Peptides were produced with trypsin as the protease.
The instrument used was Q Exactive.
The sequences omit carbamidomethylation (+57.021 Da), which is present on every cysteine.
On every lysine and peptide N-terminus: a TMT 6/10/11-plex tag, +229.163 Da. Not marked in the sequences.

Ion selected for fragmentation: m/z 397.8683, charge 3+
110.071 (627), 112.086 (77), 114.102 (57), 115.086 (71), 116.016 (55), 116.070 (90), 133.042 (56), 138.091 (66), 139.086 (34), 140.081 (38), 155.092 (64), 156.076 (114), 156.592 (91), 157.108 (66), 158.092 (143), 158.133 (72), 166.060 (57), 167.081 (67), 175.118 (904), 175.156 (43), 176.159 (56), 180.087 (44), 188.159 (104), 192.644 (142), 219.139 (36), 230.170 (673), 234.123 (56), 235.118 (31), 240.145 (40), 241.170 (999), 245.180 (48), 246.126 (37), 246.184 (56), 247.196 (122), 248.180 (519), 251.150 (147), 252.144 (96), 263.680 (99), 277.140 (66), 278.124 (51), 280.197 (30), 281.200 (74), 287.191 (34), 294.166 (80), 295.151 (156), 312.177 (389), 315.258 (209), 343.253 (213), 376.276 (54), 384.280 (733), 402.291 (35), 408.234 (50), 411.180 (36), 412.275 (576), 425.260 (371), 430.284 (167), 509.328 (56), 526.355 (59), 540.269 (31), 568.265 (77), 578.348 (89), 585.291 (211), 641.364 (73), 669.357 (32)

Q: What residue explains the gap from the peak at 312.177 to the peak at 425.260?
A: The step is 113.083; leucine or isoleucine (L/I) has residue mass 113.084 and matches it.

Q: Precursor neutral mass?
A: The value is 1190.583 Da, the product of (m/z − 1.00728) and 3.

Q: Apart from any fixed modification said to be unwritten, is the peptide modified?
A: Yes; phosphorylation on S2.

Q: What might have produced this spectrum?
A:
1) LS(ph)PCLHR, 0.99

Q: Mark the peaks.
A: H immonium (110.071), R-NH3 immonium (112.086), C(cam) immonium (133.042), y2 2+ (156.592), y1-H2O (157.108), y1-NH3 (158.092), y1 (175.118), cleaved tag (230.170), internal-LH (251.150), y2-H2O (294.166), y2-NH3 (295.151), y2 (312.177), a1 (315.258), b1 (343.253), y3-NH3 (408.234), internal-CLH (411.180), b2-H3PO4 (412.275), y3 (425.260), b3-H3PO4 (509.328), y4-NH3 (568.265), y4 (585.291), b4-H3PO4 (669.357)

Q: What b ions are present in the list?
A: b1.

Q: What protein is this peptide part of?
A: Protein FAM117A (FAM117A, Q9C073), residues 206 to 212.